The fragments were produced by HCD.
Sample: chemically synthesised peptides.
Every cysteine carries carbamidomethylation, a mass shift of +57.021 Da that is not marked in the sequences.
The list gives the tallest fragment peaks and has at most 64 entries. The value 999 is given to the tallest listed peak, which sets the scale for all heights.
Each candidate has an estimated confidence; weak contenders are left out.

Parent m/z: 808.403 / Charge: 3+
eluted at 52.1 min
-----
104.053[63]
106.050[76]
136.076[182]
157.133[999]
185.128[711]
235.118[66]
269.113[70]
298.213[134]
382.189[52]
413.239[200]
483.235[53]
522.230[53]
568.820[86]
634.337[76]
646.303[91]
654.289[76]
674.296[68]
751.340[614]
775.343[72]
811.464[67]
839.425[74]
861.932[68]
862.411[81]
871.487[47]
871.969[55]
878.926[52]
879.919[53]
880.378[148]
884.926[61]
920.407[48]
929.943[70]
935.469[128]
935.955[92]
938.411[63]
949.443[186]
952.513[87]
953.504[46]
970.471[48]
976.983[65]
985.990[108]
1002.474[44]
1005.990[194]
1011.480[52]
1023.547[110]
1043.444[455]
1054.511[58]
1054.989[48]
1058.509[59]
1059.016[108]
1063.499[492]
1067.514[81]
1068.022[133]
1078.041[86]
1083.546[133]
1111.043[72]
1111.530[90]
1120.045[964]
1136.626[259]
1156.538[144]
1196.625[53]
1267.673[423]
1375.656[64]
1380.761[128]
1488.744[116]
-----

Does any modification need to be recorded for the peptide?
Negative.

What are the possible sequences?
AILDIERPDLMIYEPHFTYS
Match confidence: 99%

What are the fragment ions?
106.050 is y1, 269.113 is y2, 654.289 is y5, 751.340 is y6, 880.378 is y7, 1043.444 is y8, 522.230 is y8++, 1156.538 is y9, 884.926 is y14++, 949.443 is y15++, 1005.990 is y16++, 1063.499 is y17++, 1120.045 is y18++, 185.128 is b2, 298.213 is b3, 413.239 is b4, 811.464 is b7, 1023.547 is b9, 1136.626 is b10, 568.820 is b10++, 1267.673 is b11, 634.337 is b11++, 1380.761 is b12, 1078.041 is b18++, 1054.511 is y17-H2O++, 1054.989 is y17-NH3++, 1111.043 is y18-H2O++, 1111.530 is y18-NH3++, 157.133 is a2, 235.118 is int. PH, 382.189 is int. PHF, 483.235 is int. PHFT, 646.303 is int. PHFTY, 104.053 is Imm-M, 136.076 is Imm-Y

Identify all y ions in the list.
y1, y2, y5, y6, y7, y8, y9, y14, y15, y16, y17 and y18.

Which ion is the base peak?
The identity of the m/z 157.133 peak is a2: the first 2 residues (AI), charge 1+, minus CO.